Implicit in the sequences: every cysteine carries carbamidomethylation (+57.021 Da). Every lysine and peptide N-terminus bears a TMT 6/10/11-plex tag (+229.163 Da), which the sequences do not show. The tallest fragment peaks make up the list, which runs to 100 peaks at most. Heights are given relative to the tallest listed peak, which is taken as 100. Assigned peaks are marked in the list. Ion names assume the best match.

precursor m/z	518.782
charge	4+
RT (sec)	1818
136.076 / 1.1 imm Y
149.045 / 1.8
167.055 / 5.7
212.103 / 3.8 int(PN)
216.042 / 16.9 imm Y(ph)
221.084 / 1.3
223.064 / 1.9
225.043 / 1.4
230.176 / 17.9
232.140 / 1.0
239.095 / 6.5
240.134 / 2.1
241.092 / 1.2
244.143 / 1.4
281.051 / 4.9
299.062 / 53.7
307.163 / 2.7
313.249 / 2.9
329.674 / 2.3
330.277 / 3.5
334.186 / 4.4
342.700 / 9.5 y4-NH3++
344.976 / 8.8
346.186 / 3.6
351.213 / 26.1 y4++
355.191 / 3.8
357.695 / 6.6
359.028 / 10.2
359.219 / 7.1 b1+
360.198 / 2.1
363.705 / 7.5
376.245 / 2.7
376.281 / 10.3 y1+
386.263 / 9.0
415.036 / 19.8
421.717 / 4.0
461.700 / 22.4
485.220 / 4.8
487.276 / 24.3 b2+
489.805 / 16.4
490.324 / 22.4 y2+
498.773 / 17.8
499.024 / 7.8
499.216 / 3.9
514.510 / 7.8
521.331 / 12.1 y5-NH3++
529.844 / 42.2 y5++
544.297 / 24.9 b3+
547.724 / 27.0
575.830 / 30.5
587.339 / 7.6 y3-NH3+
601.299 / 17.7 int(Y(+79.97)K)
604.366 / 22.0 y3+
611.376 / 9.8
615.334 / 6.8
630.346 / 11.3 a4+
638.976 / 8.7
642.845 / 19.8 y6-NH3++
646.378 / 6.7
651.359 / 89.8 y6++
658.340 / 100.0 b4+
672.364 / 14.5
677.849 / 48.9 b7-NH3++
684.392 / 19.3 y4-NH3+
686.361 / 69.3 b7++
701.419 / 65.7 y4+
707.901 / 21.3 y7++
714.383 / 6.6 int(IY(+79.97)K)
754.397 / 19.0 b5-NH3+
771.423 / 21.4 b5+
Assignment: EQGNIY(+79.97)KPNNK
Assignment confidence: 90%
Mods: phosphorylation on Y6
Formula: C80[13C]12H150N20[15N]3O28P
Bonds covered: 10 of 10
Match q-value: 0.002
From protein: Caveolin-1 (CAV1, Q03135)
Position in protein: 20-30
Precursor neutral mass: 2071.099 Da
Order taken from the database: none

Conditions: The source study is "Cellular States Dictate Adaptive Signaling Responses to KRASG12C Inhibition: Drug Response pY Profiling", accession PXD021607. Organism of origin: Homo sapiens. Conditions of this sample: material: KRAS G12C lung cancer cell lines; genotype: KRAS G12C; extract: phosphotyrosine peptide enrichment (anti-pY-1000 and IMAC). The digest was prepared with trypsin. Source instrument: Q Exactive.